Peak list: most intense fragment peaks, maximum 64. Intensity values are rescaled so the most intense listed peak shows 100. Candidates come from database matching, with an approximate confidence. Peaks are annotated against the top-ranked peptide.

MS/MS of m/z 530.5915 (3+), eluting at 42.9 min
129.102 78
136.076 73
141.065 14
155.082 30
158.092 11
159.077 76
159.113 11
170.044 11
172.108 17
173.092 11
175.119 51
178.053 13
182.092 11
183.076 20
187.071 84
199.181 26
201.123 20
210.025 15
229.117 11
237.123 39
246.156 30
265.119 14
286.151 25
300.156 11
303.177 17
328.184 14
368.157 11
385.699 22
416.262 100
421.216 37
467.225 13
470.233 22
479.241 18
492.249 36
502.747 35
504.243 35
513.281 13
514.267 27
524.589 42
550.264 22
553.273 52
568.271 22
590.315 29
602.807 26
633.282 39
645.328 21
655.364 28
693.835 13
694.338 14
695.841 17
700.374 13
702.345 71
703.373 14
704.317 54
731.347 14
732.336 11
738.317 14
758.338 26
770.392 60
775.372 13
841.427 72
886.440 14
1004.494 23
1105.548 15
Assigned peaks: y1 +R 175.119, y2 +A 246.156, y4 +EE 504.243, y5 +E 633.282, y6 +A 704.317, y11++ 645.328, y12++ +N 702.345, y13+++ +A 492.249, b2 +DA 187.071, b7 758.338, b8 +K 886.440, b9++ +A 479.241, y1-NH3 158.092, y12-NH3++ 693.835, b9-H2O++ 470.233, a2 159.077, p-H2O+++ 524.589, y12-NH3++ M+1 694.338
Proposed sequence: DANTRAEKAEEEAR
ID confidence: probable
Other candidates: -
Mods: none; Mass error: +5.4 ppm; Matched intensity: 36%; Bonds covered: 9 of 13; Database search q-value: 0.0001; Neutral mass: 1588.753 Da; Order not shown by the fragments: T4-E7

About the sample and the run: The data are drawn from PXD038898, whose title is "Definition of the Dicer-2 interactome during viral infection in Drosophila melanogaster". In terms of species, the sample is from Drosophila melanogaster. The study maps in vivo protein partners of Dicer-2 in adult fruit flies by anti-GFP immunoprecipitation and mass spectrometry. Dicer-2 null flies complemented with wild-type, helicase-mutant or RNase III-mutant GFP::Dicer-2 were compared with control lines (wild-type and GFP-expressing) after mock (TRIS) or Drosophila C virus injection, in triplicate. The sample: material: whole adult flies; extract: anti-GFP immunoprecipitate. The protease used was trypsin. Acquired on Q Exactive.